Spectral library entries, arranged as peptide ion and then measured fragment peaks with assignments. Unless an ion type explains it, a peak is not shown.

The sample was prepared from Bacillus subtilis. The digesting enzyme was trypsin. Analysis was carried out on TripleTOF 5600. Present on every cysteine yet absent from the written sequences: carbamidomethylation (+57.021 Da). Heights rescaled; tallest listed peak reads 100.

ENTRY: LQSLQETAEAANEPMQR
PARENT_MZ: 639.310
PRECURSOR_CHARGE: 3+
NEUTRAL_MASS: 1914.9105
86.099	52 <imm L/I>
102.056	25 <imm E>
242.151	45 <b2>
286.148	24 <y2-NH3>
329.178	32 <b3>
434.210	16 <y3>
458.225	16 <SLQE internal>
514.245	40 <y4-NH3>
531.269	100 <y4>
774.359	29 <y6>
782.407	12 <b7-H2O>
845.391	29 <y7>
899.409	16 <y8-NH3>
916.443	32 <y8>
1027.454	8 <y9-H2O>
1116.523	12 <y10>
//
Estimated confidence: firm, 99%

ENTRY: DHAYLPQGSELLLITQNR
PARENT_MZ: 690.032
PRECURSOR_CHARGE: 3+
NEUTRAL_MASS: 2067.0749
175.120	12 <y1>
199.181	9 <LL-CO internal>
226.118	21 <PQ internal>
227.176	8 <LL internal>
253.093	14 <b2>
272.134	6 <y2-NH3>
289.162	10 <y2>
324.129	32 <b3>
417.221	14 <y3>
441.712	7 <b8++>
487.193	39 <b4>
499.218	11 <PQGSE internal>
518.268	79 <y4>
600.279	100 <b5>
631.352	100 <y5>
744.435	86 <y6>
857.526	35 <y7>
970.619	9 <y8>
1098.489	36 <b10>
//
Estimated confidence: firm, 99%